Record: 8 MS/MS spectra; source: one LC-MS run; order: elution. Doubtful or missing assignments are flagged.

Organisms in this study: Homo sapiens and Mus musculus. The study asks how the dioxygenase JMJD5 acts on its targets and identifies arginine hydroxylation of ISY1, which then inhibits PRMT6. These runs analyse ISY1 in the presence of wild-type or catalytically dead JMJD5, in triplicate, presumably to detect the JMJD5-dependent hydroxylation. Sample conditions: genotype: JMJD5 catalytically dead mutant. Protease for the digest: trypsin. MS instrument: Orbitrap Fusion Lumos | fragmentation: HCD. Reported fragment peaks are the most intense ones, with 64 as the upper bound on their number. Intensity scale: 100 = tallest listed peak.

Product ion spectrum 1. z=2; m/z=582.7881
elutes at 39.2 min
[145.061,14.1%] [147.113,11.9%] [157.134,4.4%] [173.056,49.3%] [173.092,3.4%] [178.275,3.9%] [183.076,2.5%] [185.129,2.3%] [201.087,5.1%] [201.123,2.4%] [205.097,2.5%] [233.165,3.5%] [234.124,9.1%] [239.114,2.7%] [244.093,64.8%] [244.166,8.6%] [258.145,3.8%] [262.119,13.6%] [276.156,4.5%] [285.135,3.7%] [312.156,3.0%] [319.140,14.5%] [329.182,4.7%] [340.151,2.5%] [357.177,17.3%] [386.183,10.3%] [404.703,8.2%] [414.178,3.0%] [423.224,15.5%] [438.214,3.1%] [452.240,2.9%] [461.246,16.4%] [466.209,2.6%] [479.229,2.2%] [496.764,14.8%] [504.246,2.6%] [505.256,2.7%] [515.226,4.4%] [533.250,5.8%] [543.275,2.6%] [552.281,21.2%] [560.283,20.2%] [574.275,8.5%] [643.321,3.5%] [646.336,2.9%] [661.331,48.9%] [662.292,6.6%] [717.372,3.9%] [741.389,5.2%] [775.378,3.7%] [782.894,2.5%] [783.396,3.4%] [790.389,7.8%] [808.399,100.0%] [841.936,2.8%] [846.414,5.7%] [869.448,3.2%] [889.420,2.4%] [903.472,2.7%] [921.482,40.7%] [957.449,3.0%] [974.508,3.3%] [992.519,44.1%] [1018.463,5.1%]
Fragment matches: a1 (145.061); y1 (147.113); int(AL-CO) (157.134); b1 (173.056); int(AL) (185.129); int(TH) (239.114); b2 (244.093); y2-H2O (258.145); y2 (276.156); int(HF) (285.135); a3 (329.182); b3 (357.177); int(FTH) (386.183); y6++ (404.703); int(HFE) (414.178); y3 (423.224); y7-H2O++ (452.240); y7++ (461.246); y8++ (496.764); b4 (504.246); int(THFE) (515.226); int(FTHF) (533.250); y4 (560.283); precursor-NH3++ (574.275); y5-H2O (643.321); y5 (661.331); y6-H2O (790.389); y6 (808.399); b7 (889.420); y7-H2O (903.472); y7 (921.482); y8-H2O (974.508); y8 (992.519); b8 (1018.463)
Likeliest peptide: (+43.01)-EALFTHFEK (0.90)
Mods: carbamylation on the N-terminus; Monoisotopic mass: 1163.5611 Da; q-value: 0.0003; Protein: DNA annealing helicase and endonuclease ZRANB3 (ZRANB3, Q5FWF4); Residues: 508-516; Order not fixed by the main ion series: none

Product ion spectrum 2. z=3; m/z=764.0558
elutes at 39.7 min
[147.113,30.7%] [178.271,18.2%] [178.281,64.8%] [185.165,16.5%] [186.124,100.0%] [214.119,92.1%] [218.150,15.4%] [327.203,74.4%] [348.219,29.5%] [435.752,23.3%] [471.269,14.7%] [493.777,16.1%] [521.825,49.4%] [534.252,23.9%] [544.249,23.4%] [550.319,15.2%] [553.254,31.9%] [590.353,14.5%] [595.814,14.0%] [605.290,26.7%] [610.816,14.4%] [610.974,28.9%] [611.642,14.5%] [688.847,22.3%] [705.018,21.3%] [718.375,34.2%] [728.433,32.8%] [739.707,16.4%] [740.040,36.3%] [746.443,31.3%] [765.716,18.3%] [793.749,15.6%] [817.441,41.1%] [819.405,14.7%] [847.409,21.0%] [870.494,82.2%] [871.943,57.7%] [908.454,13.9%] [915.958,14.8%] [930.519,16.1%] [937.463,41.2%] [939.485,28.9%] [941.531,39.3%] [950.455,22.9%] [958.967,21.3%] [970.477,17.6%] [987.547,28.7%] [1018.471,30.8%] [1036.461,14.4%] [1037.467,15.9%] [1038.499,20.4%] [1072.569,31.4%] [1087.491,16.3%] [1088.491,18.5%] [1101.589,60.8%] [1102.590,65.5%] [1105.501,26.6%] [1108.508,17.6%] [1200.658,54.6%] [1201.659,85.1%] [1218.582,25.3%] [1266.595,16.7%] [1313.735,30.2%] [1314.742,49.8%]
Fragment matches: nothing assigned
Likeliest peptide: unidentified

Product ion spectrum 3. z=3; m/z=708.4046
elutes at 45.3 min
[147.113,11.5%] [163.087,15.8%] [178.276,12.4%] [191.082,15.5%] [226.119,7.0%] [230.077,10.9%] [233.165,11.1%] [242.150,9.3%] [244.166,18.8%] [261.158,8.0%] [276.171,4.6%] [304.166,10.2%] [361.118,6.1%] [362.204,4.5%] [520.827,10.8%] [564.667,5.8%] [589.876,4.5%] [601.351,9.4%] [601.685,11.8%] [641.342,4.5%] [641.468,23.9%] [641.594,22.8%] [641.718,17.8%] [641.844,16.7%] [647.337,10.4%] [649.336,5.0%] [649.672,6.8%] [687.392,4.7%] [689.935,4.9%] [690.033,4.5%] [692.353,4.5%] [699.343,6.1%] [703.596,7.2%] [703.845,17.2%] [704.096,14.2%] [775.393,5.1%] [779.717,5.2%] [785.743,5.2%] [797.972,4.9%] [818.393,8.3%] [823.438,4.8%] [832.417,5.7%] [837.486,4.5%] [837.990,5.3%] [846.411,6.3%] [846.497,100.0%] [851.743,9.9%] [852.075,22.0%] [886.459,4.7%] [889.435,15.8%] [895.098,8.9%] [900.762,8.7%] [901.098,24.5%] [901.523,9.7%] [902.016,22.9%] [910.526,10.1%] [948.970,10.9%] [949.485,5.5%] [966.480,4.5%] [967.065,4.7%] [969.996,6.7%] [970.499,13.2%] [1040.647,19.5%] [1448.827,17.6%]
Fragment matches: y1 (147.113); a1 (163.087); b1 (191.082); y2 (244.166); a2 (276.171); b2 (304.166); y15+++ (564.667); y10++ (589.876); y12++ (689.935); y14++ (797.972); y15-H2O++ (837.486); y15-NH3++ (837.990); y15++ (846.497); y16-H2O++ (901.523); y16-NH3++ (902.016); y16++ (910.526); y17++ (967.065)
Likeliest peptide: (+43.01)-FIQPTDTVMIRPLPVKPK (0.85) / another sequence or form (0.15)
Mods: carbamylation on the N-terminus; Monoisotopic mass: 2122.1973 Da; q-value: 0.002; Protein: E3 ubiquitin-protein ligase TRAIP (TRAIP, Q9BWF2); Residues: 426-443; Order not fixed by the main ion series: T5-D6, T7-V8, M9-K16

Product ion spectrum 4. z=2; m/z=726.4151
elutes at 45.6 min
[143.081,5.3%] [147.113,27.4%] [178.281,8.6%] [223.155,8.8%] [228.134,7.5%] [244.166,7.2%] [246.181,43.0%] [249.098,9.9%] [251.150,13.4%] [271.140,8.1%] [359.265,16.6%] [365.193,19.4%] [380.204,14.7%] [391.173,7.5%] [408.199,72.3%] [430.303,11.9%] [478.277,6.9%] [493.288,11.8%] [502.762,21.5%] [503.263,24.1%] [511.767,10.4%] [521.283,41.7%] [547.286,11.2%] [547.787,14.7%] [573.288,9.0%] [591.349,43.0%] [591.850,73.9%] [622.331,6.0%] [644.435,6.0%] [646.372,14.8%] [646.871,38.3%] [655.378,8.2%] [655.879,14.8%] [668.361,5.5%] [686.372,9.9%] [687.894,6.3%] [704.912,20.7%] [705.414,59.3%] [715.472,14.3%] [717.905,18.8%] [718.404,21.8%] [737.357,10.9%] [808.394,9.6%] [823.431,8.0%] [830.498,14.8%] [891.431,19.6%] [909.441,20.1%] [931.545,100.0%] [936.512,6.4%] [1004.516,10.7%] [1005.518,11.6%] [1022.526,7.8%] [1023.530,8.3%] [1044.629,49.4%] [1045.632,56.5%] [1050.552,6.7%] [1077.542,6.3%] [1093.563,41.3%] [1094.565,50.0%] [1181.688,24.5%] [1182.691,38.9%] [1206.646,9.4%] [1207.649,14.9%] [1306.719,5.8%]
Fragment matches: b1 (143.081); y1 (147.113); int(HI-CO) (223.155); y2 (246.181); int(HI) (251.150); b2 (271.140); y3 (359.265); a3 (380.204); b3-NH3 (391.173); b3 (408.199); y4 (430.303); a4 (493.288); b9-H2O++ (502.762); b9-H2O++ iso1 (503.263); b9++ (511.767); b4 (521.283); b10++ (547.286); b10++ iso1 (547.787); y11++ (591.349); b5 (622.331); y6 (644.435); y12-H2O++ (646.372); y12-NH3++ (646.871); y12++ (655.378); y7 (715.472); precursor-NH3++ (717.905); precursor-NH3++ iso1 (718.404); b6 (737.357); b7 (808.394); y8 (830.498); b8-H2O (891.431); b8 (909.441); y9 (931.545); b9-H2O (1004.516); b9-H2O iso1 (1005.518); b9 (1022.526); b9 iso1 (1023.530); y10 (1044.629); y10 iso1 (1045.632); b10 (1093.563); b10 iso1 (1094.565); y11 (1181.688); b11 (1206.646)
Likeliest peptide: (+43.01)-VQHITDATLAIVK (0.85) / another sequence or form (0.15)
Mods: carbamylation on the N-terminus; Monoisotopic mass: 1450.8144 Da; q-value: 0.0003; Order not fixed by the main ion series: none

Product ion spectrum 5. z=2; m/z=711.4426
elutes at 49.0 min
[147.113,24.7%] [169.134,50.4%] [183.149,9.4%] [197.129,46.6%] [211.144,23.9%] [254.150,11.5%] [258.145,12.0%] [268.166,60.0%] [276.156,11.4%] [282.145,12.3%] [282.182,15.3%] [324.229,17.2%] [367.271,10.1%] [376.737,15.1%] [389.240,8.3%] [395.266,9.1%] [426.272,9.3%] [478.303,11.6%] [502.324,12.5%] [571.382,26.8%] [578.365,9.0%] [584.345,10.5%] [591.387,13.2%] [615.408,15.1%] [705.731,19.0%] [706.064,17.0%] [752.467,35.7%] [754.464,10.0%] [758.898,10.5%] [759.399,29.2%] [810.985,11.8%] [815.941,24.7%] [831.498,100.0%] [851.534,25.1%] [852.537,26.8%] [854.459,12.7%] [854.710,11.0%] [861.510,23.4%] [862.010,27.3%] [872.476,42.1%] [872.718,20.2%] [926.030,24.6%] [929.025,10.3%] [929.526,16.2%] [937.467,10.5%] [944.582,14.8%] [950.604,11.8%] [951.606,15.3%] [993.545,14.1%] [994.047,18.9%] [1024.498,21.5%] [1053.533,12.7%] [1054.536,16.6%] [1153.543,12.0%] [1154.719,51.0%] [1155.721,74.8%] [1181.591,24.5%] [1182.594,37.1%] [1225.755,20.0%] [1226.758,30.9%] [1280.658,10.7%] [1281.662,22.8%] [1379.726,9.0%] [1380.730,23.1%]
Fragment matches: y1 (147.113); a2 (169.134); b2 (197.129); b3 (268.166); int(APL) (282.182); int(PLI) (324.229); int(APLI) (395.266); b5 (478.303); y5 (571.382); int(PLIPY) (584.345); b6 (591.387); y7 (831.498); y8 (944.582); y10 (1154.719); y11 (1225.755)
Likeliest peptide: PVAPLIPYPLITK (0.99)
Mods: none; Monoisotopic mass: 1420.8694 Da; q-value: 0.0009; Order not fixed by the main ion series: P1-V2, P4-L5, P7-Y8, P9-T12

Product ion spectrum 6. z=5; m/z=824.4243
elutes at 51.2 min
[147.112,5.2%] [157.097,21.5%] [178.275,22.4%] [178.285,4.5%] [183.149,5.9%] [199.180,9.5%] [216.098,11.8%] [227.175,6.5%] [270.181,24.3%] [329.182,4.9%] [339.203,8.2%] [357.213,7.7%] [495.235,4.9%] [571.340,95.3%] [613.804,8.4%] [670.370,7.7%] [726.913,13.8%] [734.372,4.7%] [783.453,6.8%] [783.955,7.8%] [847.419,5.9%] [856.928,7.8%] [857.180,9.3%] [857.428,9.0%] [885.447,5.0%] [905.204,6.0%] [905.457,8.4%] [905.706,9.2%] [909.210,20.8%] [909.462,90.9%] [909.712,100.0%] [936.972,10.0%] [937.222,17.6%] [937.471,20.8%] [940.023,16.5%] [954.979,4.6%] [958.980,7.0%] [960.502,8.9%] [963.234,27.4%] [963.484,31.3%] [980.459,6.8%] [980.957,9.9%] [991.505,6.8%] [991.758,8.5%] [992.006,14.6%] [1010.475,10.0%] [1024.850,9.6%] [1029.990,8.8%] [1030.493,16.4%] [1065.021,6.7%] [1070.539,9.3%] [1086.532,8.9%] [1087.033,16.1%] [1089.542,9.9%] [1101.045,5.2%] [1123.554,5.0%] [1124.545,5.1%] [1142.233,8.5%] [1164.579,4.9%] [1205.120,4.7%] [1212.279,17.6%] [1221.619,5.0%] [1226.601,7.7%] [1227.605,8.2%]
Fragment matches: y1 (147.112); b1 (157.097); b2 (270.181); b3-H2O (339.203); b3 (357.213); y10++ (613.804); y7 (847.419); y8 (960.502); y17++ (1065.021); y9 (1089.542); y19++ (1164.579); y10 (1226.601); y10 iso1 (1227.605)
Likeliest peptide: (+43.01)-LLSQPISQHGQLANFLQAHEHLSWLHEINSQELEK (0.40) / another sequence or form (0.60)

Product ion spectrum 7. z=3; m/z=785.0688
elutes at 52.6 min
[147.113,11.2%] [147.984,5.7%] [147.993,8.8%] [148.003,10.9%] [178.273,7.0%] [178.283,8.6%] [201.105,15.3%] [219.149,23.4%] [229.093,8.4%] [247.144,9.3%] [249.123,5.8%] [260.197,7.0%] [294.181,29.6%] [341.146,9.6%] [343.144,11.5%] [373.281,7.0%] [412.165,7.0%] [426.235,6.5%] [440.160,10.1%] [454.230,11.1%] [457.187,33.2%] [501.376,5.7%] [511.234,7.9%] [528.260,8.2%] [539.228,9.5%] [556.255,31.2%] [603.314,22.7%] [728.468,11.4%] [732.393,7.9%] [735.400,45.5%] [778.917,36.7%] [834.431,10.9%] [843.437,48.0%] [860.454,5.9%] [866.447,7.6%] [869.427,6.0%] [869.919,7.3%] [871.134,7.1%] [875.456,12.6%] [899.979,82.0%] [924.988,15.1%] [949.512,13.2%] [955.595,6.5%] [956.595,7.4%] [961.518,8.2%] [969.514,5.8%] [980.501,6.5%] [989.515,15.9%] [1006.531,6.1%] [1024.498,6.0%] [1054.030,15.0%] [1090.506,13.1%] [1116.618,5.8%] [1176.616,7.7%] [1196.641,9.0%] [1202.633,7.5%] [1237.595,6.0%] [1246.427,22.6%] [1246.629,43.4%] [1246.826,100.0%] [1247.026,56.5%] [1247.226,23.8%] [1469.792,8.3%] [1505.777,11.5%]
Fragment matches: y1 (147.113); y2 (260.197); y3 (373.281); y6 (728.468); b6 (732.393); b7 (860.454); y8 (955.595); y8 iso1 (956.595); b9 (1090.506)
Likeliest peptide: KVFEEVQDDFC(+57.02)NIQNILLK as its M+1 isotope (0.90)
Mods: carbamidomethylation on C11; Monoisotopic mass: 2351.1831 Da; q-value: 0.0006; Protein: Intron Large complex component GCFC2 (GCFC2, P16383); Residues: 455-473; Order not fixed by the main ion series: K1-V6, F10-C11, N12-I13, Q14-I16

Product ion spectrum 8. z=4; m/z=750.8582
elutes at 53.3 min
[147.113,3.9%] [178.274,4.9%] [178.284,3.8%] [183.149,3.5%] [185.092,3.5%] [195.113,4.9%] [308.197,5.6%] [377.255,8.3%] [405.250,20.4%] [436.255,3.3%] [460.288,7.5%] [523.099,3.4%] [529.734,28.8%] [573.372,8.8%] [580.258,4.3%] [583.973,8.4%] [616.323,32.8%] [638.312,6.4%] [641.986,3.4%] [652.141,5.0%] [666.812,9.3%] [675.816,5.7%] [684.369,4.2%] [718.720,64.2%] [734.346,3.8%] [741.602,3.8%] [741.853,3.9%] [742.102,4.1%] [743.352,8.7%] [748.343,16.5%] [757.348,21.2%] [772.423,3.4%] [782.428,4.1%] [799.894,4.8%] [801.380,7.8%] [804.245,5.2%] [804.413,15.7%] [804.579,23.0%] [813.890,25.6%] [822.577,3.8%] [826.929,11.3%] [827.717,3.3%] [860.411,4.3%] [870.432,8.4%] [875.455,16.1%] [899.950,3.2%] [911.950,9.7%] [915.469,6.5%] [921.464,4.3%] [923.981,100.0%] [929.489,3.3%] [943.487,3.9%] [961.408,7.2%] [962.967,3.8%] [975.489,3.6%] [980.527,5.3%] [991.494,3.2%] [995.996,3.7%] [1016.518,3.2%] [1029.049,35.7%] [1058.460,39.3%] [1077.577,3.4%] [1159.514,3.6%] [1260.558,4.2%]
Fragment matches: y1 (147.113); y4 (436.255); y9++ (529.734); y10++ (580.258); y6 (638.312); b11-H2O++ (666.812); b11++ (675.816); b12-H2O++ (748.343); b12++ (757.348); b6 (782.428); y7 (801.380); b13++ (813.890); b14++ (870.432); b15-H2O++ (911.950); y8 (961.408); b16-NH3++ (962.967); y9 (1058.460); y10 (1159.514); y11 (1260.558)
Likeliest peptide: LDFRLHFSC(+57.02)SSYLITTPC(+57.02)YSDAFAK as its M+1 isotope (0.99)
Mods: carbamidomethylation on C9 and carbamidomethylation on C18; Monoisotopic mass: 2998.3994 Da; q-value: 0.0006; Order not fixed by the main ion series: L1-H6, F7-S11, S20-D21, A22-A24